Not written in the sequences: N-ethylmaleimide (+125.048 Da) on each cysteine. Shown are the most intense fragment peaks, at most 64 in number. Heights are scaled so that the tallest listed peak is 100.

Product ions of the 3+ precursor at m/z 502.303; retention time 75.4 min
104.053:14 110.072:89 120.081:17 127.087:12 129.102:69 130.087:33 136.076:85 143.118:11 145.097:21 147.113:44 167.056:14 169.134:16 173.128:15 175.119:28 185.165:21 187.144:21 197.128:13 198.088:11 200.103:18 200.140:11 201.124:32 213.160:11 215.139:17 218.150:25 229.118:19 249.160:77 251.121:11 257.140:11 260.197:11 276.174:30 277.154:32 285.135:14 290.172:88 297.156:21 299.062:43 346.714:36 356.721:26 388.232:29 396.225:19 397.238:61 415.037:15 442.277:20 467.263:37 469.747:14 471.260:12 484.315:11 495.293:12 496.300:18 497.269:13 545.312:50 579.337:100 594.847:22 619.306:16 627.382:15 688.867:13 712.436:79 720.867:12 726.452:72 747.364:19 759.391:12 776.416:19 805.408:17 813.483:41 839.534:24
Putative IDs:
- RALTHITPAQVVAK [0.99]
Monoisotopic mass: 1503.8885 Da
Explained intensity: 54%
Backbone bonds with an ion: 8 of 13
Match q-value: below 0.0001
Measured neutral mass: 1503.887 Da
Labelled peaks:
H immonium	110.072
y1-H2O+	129.102
y1-NH3+	130.087
y1+	147.113
int. LT-CO	187.144
int. LT-H2O	197.128
int. AQ	200.103
y2-H2O+	200.140
y2-NH3+	201.124
int. LT	215.139
y2+	218.150
b5++	290.172
int. PAQ	297.156
b6++	346.714
y7++	356.721
b7-H2O++	388.232
int. PAQV	396.225
b7++	397.238
b4+	442.277
int. PAQVV	495.293
prec-H2O+++	496.300
b10++	545.312
b5+	579.337
b11++	594.847
y7+	712.436
y8+	813.483

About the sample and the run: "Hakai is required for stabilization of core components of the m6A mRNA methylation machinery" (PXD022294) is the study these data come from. The sample derives from Drosophila melanogaster. Experimental condition: strain: S2R+; material: cells; genotype: control knockdown (lacZ dsRNA). The protease used was trypsin. Acquisition: HCD on Q Exactive Plus.